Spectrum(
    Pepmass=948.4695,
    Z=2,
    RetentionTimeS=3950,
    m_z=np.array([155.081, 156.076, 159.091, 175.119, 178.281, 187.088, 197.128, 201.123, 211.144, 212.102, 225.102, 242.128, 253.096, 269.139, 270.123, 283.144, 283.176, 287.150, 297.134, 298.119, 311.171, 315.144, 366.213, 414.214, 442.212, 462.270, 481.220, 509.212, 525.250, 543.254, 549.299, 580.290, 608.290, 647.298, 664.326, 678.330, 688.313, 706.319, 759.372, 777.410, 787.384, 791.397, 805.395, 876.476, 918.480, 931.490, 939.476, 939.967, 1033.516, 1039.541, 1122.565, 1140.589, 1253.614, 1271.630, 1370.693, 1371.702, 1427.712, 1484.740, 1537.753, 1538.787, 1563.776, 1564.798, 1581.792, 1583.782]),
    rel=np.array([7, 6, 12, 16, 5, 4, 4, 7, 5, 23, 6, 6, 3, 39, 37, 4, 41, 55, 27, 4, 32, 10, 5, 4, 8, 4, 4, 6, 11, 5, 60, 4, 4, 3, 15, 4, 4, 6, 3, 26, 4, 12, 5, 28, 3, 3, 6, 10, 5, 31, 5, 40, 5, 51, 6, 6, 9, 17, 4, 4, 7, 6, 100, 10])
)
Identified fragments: none
Leading candidate: none found

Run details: Protein cleavage by trypsin. The peptides were measured on Orbitrap Fusion Lumos.